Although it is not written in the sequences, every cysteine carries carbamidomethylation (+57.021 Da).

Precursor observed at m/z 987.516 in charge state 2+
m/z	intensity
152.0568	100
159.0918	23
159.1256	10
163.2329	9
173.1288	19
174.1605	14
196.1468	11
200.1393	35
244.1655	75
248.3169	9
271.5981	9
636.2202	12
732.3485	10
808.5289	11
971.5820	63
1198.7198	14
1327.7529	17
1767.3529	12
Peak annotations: 244.1655 is y2 | 971.5820 is y9 | 1198.7198 is y11 | 1327.7529 is y12 | 173.1288 is a2
Matches: {"SLSNNMENLSIIEVSVPK": "60%"}

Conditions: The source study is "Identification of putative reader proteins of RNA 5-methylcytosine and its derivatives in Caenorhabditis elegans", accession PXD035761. The sample was obtained from Caenorhabditis elegans. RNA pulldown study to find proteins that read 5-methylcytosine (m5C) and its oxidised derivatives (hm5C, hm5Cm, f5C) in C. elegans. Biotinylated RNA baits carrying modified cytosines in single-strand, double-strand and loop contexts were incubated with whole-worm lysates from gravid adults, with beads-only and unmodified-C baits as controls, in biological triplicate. Sample conditions: material: whole worm lysate, RNA bait pulldown; time: gravid adult; medium: NGM plates with E. coli HB101. The peptides result from digestion with trypsin. Mass spectrometer: Q Exactive. The software merged each recognised isotope cluster into one peak at charge 1.